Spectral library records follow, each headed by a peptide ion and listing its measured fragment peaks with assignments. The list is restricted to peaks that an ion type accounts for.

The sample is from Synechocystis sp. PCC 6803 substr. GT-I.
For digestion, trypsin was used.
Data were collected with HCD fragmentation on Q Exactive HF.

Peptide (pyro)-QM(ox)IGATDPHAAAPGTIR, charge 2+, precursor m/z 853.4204
pic 173.092 / 0.030 "int(AT)"
pic 175.119 / 0.115 "y1"
pic 207.124 / 0.064 "int(PH-CO)"
pic 235.119 / 0.229 "int(PH)"
pic 259.075 / 0.104 "b2"
pic 306.156 / 0.042 "int(PHA)"
pic 308.161 / 0.034 "b3-CH4SO"
pic 344.165 / 0.072 "a3"
pic 345.140 / 0.040 "int(GATD)"
pic 365.182 / 0.072 "b4-CH4SO"
pic 372.159 / 0.072 "b3"
pic 377.193 / 0.059 "int(PHAA)"
pic 429.180 / 0.296 "b4"
pic 436.219 / 0.047 "b5-CH4SO"
pic 447.251 / 0.158 "y9^2+"
pic 448.230 / 0.084 "int(PHAAA)"
pic 486.773 / 0.078 "y10-H2O^2+"
pic 495.778 / 1.000 "y10^2+"
pic 500.217 / 0.128 "b5"
pic 537.267 / 0.012 "b6-CH4SO"
pic 543.325 / 0.514 "y5"
pic 553.293 / 0.042 "y11^2+"
pic 583.254 / 0.019 "b6-H2O"
pic 601.266 / 0.041 "b6"
pic 603.815 / 0.081 "y12^2+"
pic 614.362 / 0.293 "y6"
pic 639.334 / 0.056 "y13^2+"
pic 667.844 / 0.125 "y14^2+"
pic 685.400 / 0.326 "y7"
pic 698.283 / 0.045 "b7-H2O"
pic 716.292 / 0.018 "b7"
pic 724.387 / 0.045 "y15^2+"
pic 756.436 / 0.436 "y8"
pic 821.421 / 0.812 "parent-CH4SO^2+"
pic 844.415 / 0.117 "parent-H2O^2+"
pic 886.406 / 0.052 "b9-CH4SO"
pic 893.494 / 0.084 "y9"
pic 922.410 / 0.019 "a9"
pic 950.403 / 0.101 "b9"
pic 957.444 / 0.072 "b10-CH4SO"
pic 973.528 / 0.012 "y10-NH3"
pic 990.549 / 0.863 "y10"
pic 1021.442 / 0.076 "b10"
pic 1028.487 / 0.058 "b11-CH4SO"
pic 1092.477 / 0.091 "b11"
pic 1099.518 / 0.083 "b12-CH4SO"
pic 1105.575 / 0.130 "y11"
pic 1163.510 / 0.117 "b12"
pic 1206.624 / 0.133 "y12"
pic 1277.668 / 0.030 "y13"
pic 1334.685 / 0.036 "y14"
Confidence: high

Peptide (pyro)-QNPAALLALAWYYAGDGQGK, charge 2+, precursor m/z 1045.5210
pic 186.123 / 0.016 "y2-H2O"
pic 204.135 / 0.102 "y2"
pic 240.134 / 0.022 "int(PAA)"
pic 323.135 / 0.121 "b3"
pic 332.194 / 0.020 "y3"
pic 366.178 / 0.017 "a4"
pic 389.214 / 0.206 "y4"
pic 394.172 / 0.644 "b4"
pic 465.209 / 1.000 "b5"
pic 504.242 / 0.060 "y5"
pic 537.339 / 0.028 "int(PAALLA)"
pic 561.263 / 0.329 "y6"
pic 578.294 / 0.815 "b6"
pic 632.300 / 0.232 "y7"
pic 691.377 / 0.657 "b7"
pic 762.415 / 0.545 "b8"
pic 795.365 / 0.272 "y8"
pic 875.500 / 0.088 "b9"
pic 940.418 / 0.022 "y9-H2O"
pic 941.402 / 0.016 "y9-NH3"
pic 946.535 / 0.096 "b10"
pic 958.428 / 0.264 "y9"
pic 1144.506 / 0.483 "y10"
pic 1215.542 / 0.380 "y11"
pic 1328.628 / 0.243 "y12"
pic 1399.669 / 0.285 "y13"
pic 1512.744 / 0.175 "y14"
pic 1625.829 / 0.090 "y15"
Confidence: high

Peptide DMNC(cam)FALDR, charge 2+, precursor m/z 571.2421
pic 86.097 / 0.158 "immonium L/I"
pic 87.056 / 0.172 "immonium N"
pic 88.040 / 0.333 "a1"
pic 104.053 / 0.089 "immonium M"
pic 120.081 / 0.148 "immonium F"
pic 133.043 / 0.035 "immonium C(cam)"
pic 158.093 / 0.029 "y1-NH3"
pic 175.119 / 0.415 "y1"
pic 219.080 / 1.000 "a2"
pic 229.064 / 0.061 "b2-H2O"
pic 246.091 / 0.039 "int(MN)"
pic 247.075 / 0.261 "b2"
pic 247.086 / 0.026 "int(NC(cam)-CO)"
pic 273.119 / 0.036 "y2-NH3"
pic 275.081 / 0.143 "int(NC(cam))"
pic 290.146 / 0.208 "y2"
pic 343.107 / 0.029 "b3-H2O"
pic 361.118 / 0.119 "b3"
pic 386.204 / 0.023 "y3-NH3"
pic 391.187 / 0.038 "y6^2+"
pic 403.230 / 0.269 "y3"
pic 422.149 / 0.040 "int(NC(cam)F)"
pic 448.209 / 0.021 "y7^2+"
pic 474.267 / 0.625 "y4"
pic 521.149 / 0.048 "b4"
pic 621.336 / 0.632 "y5"
pic 764.339 / 0.023 "y6-NH3"
pic 781.366 / 0.469 "y6"
pic 878.383 / 0.238 "y7-NH3"
pic 895.409 / 0.617 "y7"
Confidence: high

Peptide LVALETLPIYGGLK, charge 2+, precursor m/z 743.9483
pic 129.102 / 0.026 "y1-H2O"
pic 136.076 / 0.015 "immonium Y"
pic 157.134 / 0.121 "int(AL-CO)"
pic 171.113 / 0.049 "int(VA)"
pic 183.149 / 0.071 "int(LP-CO)"
pic 185.129 / 0.134 "int(AL)"
pic 185.165 / 0.606 "a2"
pic 197.129 / 0.013 "int(TL-H2O)"
pic 211.145 / 0.080 "int(LP)"
pic 213.160 / 0.616 "b2"
pic 215.140 / 0.029 "int(TL)"
pic 243.134 / 0.044 "int(LE)"
pic 284.197 / 0.559 "b3"
pic 314.171 / 0.075 "int(ALE)"
pic 317.219 / 0.030 "y3"
pic 326.171 / 0.049 "int(LET-H2O)"
pic 344.183 / 0.047 "int(LET)"
pic 369.287 / 0.081 "a4"
pic 374.243 / 0.082 "y4"
pic 397.281 / 0.060 "b4"
pic 413.240 / 0.065 "int(VALE)"
pic 415.220 / 0.050 "int(ALET)"
pic 488.250 / 0.026 "int(PIYGG)"
pic 537.304 / 0.190 "y5"
pic 601.337 / 0.054 "int(PIYGGL)"
pic 609.362 / 0.041 "b6-H2O"
pic 627.373 / 0.026 "b6"
pic 650.388 / 0.013 "y6"
pic 747.441 / 1.000 "y7"
pic 860.529 / 0.198 "y8"
pic 961.573 / 0.415 "y9"
pic 1072.606 / 0.060 "y10-H2O"
pic 1090.615 / 0.407 "y10"
pic 1203.700 / 0.185 "y11"
pic 1256.724 / 0.030 "y12-H2O"
pic 1274.738 / 0.351 "y12"
Confidence: high

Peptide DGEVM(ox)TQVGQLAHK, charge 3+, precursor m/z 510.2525
pic 110.072 / 0.200 "immonium H"
pic 145.061 / 0.229 "a2"
pic 147.113 / 0.160 "y1"
pic 173.056 / 0.721 "b2"
pic 187.071 / 0.186 "int(GE)"
pic 230.114 / 0.207 "int(TQ)"
pic 284.087 / 0.161 "b3-H2O"
pic 284.172 / 0.251 "y2"
pic 302.098 / 0.659 "b3"
pic 355.210 / 0.307 "y3"
pic 482.272 / 0.187 "y9-H2O^2+"
pic 491.280 / 0.168 "y9^2+"
pic 555.789 / 0.176 "y10-H2O^2+"
pic 564.795 / 0.263 "y10^2+"
pic 582.331 / 0.213 "y11-CH4SO^2+"
pic 614.329 / 0.247 "y11^2+"
pic 653.372 / 1.000 "y6"
pic 752.442 / 0.772 "y7"
pic 981.546 / 0.266 "y9"
Confidence: high